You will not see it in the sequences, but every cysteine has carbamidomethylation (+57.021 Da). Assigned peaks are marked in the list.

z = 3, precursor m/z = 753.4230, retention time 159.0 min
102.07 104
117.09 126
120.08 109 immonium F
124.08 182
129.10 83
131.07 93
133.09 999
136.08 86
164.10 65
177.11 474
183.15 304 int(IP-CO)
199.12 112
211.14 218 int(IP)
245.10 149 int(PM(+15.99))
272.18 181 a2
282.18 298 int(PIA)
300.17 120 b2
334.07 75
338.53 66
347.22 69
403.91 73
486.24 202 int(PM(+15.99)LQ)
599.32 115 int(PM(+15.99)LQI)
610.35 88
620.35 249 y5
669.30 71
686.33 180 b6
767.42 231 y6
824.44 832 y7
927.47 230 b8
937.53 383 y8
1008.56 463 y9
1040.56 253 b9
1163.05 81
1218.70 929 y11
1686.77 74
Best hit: WLAAPM(+15.99)LQIPIALGFFNALR
Chance of being right: 90%
PTMs: oxidation on M6 | Intensity explained: 65% | Backbone bonds with an ion: 9 of 19 | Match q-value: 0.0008 | Source protein: Mitochondrial inner membrane protein OXA1 (OXA1, P39952) | Protein's organism: Saccharomyces cerevisiae | Precursor neutral mass: 2257.247 Da

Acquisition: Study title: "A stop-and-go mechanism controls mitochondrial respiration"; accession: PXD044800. Organism(s): Saccharomyces cerevisiae. The study asks how assembly of respiratory complex IV and ATP synthase (complex V) is coordinated in yeast mitochondria, identifying the protein Mra1 as a brake on complex IV assembly. Mitochondria from wild-type and knockout yeast were analysed by complexome profiling (blue-native gel slices) and by differential label-free proteomics of triplicate mitochondrial preparations. Mitochondria solubilised in digitonin for blue-native PAGE slices, or in Laemmli buffer for SDS-PAGE sections; in-gel tryptic digestion; nano-LC C18 reversed phase; Orbitrap Exploris 480, positive mode, data-dependent HCD MS/MS, label-free. Sample conditions: material: mitochondria. Protease: trypsin. Mass spectrometer: Orbitrap Exploris 480.